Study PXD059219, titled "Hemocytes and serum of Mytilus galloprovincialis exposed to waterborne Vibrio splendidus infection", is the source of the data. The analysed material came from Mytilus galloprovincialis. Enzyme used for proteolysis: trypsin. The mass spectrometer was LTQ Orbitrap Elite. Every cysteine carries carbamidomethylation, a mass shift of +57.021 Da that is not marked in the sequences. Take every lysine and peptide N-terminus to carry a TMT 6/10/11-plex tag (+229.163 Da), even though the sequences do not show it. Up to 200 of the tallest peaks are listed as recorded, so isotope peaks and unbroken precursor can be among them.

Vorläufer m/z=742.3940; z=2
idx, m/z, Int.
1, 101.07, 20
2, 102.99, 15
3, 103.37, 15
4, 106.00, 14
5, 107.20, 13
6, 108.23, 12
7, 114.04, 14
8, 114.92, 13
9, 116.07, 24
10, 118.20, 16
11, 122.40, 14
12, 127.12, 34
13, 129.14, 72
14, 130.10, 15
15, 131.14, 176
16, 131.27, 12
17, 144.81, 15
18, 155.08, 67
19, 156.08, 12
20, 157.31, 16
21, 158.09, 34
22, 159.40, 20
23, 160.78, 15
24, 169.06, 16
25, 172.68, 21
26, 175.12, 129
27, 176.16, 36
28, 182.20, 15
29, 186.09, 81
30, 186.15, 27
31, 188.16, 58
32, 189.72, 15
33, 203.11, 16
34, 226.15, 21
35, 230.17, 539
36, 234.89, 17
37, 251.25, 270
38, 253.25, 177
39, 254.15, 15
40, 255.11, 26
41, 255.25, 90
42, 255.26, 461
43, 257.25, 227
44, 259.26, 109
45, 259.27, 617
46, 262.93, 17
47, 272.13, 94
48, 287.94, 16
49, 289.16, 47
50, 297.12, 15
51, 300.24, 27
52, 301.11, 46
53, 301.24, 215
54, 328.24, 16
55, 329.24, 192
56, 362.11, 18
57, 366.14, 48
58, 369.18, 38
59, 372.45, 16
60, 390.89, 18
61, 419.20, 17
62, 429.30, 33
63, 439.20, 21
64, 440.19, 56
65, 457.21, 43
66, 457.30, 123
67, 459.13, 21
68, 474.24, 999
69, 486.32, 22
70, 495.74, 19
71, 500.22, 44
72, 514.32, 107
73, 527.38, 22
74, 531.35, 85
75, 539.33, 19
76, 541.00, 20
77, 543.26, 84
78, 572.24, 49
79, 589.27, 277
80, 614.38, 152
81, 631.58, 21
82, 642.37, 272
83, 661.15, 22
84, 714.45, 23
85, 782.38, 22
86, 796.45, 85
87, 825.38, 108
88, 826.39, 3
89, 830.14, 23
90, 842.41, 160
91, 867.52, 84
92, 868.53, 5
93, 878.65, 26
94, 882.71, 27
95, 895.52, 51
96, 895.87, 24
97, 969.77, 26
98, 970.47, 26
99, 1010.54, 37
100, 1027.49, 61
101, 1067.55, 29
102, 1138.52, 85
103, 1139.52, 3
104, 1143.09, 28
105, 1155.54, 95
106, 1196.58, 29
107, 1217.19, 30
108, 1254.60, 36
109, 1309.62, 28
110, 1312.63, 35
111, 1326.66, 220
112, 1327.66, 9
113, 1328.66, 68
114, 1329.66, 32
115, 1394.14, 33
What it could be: {"VQGQPGVN[Deamidated]GQNR": "99%"}
Elemental formula: C58[13C]4H103N20[15N]O21
Calculated mass: 1482.7742 Da
Precursor mass error: -0.5 ppm
Bond coverage: 10 of 11
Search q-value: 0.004
Source protein: NAD(P)H oxidase (H2O2-forming) (MGAL_10B003361, A0A8B6EV54)
Protein positions: 582-593
Species: Mytilus galloprovincialis
Explained peaks:
| m/z | ion |
|---|---|
| 474.24 | y4 |
| 230.17 | whole tag |
| 589.27 | y5 |
| 642.37 | b4 |
| 301.24 | a1 |
| 329.24 | b1 |
| 131.14 | reporter ion |
| 842.41 | y8 |
| 614.38 | a4 |
| 175.12 | y1 |
| 457.30 | b2 |
| 825.38 | y8-NH3 |
| 514.32 | b3 |
| 1155.54 | y11 |
| 272.13 | y2-NH3 |
| 796.45 | b6 |
| 1138.52 | y11-NH3 |
| 867.52 | a7 |
| 186.09 | internal-QG |
| 129.14 | reporter ion |
| 155.08 | internal-PG |
| 1027.49 | y10 |
| 895.52 | b7 |
| 572.24 | y5-NH3 |
| 289.16 | y2 |
| 301.11 | internal-N[Deamidated]GQ |
| 457.21 | y4-NH3 |
| 369.18 | internal-PGVN[Deamidated] |
| 1010.54 | b8 |
| 158.09 | y1-NH3 |
| 127.12 | reporter ion |
| 429.30 | a2 |
| 1067.55 | b9 |
| 970.47 | y9 |
| 486.32 | a3 |
| 101.07 | immonium Q |
| 254.15 | internal-PGV |
| 156.08 | internal-PG M+1 |
| 868.53 | a7 M+1 |
| 1139.52 | y11-NH3 M+1 |
| 826.39 | y8-NH3 M+1 |